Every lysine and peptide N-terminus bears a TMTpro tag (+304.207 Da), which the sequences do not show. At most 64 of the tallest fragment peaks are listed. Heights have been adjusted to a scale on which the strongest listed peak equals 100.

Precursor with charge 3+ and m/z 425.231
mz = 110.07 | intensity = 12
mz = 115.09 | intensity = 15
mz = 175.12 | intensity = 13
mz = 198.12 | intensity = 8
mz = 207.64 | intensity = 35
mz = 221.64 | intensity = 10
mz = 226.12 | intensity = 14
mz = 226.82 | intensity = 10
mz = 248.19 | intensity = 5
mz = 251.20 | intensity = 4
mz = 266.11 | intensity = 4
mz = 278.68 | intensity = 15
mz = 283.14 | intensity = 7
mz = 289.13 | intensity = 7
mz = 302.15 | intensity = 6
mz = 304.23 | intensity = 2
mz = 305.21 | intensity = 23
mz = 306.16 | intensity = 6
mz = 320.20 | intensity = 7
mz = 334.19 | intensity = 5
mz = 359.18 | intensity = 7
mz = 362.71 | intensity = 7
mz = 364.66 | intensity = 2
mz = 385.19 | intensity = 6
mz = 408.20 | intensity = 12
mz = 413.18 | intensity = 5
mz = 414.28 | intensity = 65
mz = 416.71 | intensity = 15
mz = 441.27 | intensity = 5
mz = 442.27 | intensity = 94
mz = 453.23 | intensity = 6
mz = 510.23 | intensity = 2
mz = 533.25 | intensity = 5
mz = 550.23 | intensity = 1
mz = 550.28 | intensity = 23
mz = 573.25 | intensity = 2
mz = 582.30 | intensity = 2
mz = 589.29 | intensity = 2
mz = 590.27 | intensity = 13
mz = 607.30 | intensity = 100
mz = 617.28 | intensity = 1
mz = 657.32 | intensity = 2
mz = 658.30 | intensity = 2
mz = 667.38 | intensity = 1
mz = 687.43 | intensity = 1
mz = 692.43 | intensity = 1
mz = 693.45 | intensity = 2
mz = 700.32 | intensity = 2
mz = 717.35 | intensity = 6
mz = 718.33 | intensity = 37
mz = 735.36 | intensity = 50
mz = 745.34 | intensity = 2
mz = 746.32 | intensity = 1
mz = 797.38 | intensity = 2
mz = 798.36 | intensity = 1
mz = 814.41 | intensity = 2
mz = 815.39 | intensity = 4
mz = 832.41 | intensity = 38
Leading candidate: HPQGPFMR
Confidence: 99%
Theoretical neutral mass: 1272.6722 Da
Backbone bonds with an ion: 7 of 7
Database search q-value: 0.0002
Measured neutral mass: 1272.671 Da
Order not fixed by the main ion series: none
Peak labels:
175.12 → y1
306.16 → y2
453.23 → y3
550.28 → y4
607.30 → y5
735.36 → y6
832.41 → y7
416.71 → y7²⁺
442.27 → b1
221.64 → b1²⁺
667.38 → b3
334.19 → b3²⁺
362.71 → b4²⁺
289.13 → y2-NH3
533.25 → y4-NH3
590.27 → y5-NH3
718.33 → y6-NH3
815.39 → y7-NH3
408.20 → y7-NH3²⁺
414.28 → a1
198.12 → int(PQ-CO)
226.12 → int(PQ)
283.14 → int(PQG)
302.15 → int(GPF)
658.30 → int(PQGPFM)
110.07 → imm(H)
305.21 → tag ion

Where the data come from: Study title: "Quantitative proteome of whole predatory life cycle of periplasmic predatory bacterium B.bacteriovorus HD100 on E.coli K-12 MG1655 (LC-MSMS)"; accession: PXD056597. Organism of origin: Bdellovibrio bacteriovorus HD100. Recorded for this sample: strain: HD100 and K-12 MG1655; material: cell pellet; genotype: wild type; medium: Ca/HEPES buffer. The peptides result from digestion with trypsin. Acquired on Orbitrap Fusion Lumos.